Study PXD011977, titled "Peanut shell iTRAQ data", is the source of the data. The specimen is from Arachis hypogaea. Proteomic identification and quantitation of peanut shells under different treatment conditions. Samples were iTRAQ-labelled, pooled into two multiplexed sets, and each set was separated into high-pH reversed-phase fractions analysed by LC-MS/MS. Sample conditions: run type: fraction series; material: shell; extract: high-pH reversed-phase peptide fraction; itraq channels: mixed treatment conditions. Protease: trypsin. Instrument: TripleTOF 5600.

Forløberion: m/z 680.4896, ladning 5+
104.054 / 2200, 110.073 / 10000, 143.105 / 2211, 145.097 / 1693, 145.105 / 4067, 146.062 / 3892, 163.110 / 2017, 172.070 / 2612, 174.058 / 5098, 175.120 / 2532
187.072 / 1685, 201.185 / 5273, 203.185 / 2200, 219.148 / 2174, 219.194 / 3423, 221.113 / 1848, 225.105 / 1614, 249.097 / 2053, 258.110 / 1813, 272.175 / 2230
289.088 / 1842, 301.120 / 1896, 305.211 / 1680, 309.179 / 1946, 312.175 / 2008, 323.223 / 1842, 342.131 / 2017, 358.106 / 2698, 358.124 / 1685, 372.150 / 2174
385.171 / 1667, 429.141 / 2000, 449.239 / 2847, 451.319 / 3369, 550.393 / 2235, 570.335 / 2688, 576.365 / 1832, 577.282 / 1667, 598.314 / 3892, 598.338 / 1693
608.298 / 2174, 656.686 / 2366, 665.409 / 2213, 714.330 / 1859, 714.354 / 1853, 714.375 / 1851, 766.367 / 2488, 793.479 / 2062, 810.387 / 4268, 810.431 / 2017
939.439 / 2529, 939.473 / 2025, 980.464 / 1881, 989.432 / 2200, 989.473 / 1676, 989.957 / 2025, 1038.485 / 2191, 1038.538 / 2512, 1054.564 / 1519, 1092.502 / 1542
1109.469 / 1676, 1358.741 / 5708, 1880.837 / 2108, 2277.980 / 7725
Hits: {"(+42.01)-MDSAGNEQFVGGGEPFSHREDEHEHQHHR": "90%"}
Calculated monoisotopic mass: 3397.4304 Da; Mass error: -5.5 ppm; Explained intensity: 34%; Backbone bonds with an ion: 10 of 28; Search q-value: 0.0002; Taxon: Arachis hypogaea; Observed mass: 3397.412 Da; Order not fixed by the main ion series: S3-V10, G11-E14, F16-E22, H23-E24, H25-Q26
Identified fragments: 104.054 [imm. M] | 110.073 [imm. H] | 146.062 [a1] | 172.070 [internal GGG] | 174.058 [b1] | 175.120 [y1] | 289.088 [b2] | 312.175 [y2] | 358.106 [b3-H2O] | 372.150 [internal NEQ] | 429.141 [b4-H2O] | 449.239 [y3] | 714.354 [y5] | 980.464 [y7] | 989.432 [y15 2+] | 1880.837 [y14] | 2277.980 [y19]